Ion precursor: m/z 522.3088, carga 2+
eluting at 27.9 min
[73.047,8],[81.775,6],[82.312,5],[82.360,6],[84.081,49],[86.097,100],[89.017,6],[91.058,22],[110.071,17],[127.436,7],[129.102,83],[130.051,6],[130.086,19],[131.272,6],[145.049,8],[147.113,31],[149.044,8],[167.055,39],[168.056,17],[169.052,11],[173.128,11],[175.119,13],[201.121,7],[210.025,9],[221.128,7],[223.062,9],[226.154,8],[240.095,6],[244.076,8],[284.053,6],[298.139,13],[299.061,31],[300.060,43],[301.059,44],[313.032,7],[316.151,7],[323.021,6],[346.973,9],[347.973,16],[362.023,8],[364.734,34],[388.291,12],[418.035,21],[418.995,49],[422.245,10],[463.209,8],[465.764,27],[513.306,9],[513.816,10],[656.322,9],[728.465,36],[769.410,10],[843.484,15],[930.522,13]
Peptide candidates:
1. ISDPKDLKK - almost certain
Modified residues: none; Formula: C46H82N12O15; Share of listed intensity explained: 50%
Assignments: {"imm K-NH3": 84.081, "imm L/I": 86.097, "y1-H2O": 129.102, "y1-NH3": 130.086, "y1": 147.113, "a2": 173.128, "b2": 201.121, "b3-H2O": 298.139, "b3": 316.151, "y6^2+": 364.734, "y3": 388.291, "y7^2+": 422.245, "y8^2+": 465.764, "prec-H2O^2+": 513.306, "b6": 656.322, "y6": 728.465, "b7": 769.410, "y7": 843.484, "y8": 930.522}

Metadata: The study covers Homo sapiens and Mus musculus. Protease: trypsin. The peptides were measured on Q Exactive.